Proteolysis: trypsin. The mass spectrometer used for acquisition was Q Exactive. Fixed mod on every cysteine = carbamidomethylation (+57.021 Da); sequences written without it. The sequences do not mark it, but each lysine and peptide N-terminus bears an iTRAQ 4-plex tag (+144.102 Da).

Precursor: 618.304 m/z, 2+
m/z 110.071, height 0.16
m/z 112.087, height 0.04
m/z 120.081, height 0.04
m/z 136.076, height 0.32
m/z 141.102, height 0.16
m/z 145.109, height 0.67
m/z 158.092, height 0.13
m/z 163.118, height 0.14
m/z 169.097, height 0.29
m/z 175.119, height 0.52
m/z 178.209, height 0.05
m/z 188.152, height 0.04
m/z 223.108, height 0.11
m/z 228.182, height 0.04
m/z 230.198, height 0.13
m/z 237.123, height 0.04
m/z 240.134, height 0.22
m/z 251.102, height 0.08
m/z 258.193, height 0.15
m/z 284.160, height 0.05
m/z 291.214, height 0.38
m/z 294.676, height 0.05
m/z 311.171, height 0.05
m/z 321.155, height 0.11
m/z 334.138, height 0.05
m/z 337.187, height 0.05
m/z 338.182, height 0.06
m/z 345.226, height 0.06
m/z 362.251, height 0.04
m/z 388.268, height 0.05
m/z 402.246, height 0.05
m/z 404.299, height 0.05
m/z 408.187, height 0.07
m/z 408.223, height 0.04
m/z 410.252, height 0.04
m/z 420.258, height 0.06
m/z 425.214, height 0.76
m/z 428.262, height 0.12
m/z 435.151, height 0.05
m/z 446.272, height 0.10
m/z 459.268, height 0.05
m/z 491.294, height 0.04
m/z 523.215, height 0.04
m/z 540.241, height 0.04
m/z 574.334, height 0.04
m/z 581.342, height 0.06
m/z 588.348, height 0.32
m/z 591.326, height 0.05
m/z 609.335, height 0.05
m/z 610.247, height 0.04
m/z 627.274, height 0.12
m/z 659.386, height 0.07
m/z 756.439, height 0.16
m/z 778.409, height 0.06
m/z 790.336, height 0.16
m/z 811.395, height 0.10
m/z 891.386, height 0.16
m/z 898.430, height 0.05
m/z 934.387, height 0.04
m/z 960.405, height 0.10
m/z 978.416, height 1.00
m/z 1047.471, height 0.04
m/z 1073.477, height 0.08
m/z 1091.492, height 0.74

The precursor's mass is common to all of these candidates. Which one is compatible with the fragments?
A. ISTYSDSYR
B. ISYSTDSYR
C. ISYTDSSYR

A = ISTYSDSYR. The b and y ion matches total 14 for A, 10 for B and 11 for C.

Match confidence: 99%
Explained peaks: 112.09 (immonium R-NH3), 136.08 (immonium Y), 145.11 (intact tag), 158.09 (y1-NH3+), 175.12 (y1+), 223.11 (internal YS-CO), 230.20 (a1+), 251.10 (internal YS), 258.19 (b1+), 321.16 (y2-NH3+), 338.18 (y2+), 345.23 (b2+), 408.19 (y3-NH3+), 425.21 (y3+), 428.26 (b3-H2O+), 446.27 (b3+), 523.22 (y4-NH3+), 540.24 (y4+), 581.34 (a4+), 591.33 (b4-H2O+), 609.34 (b4+), 610.25 (y5-NH3+), 627.27 (y5+), 790.34 (y6+), 811.40 (b6+), 891.39 (y7+), 898.43 (b7+), 960.41 (y8-H2O+), 978.42 (y8+)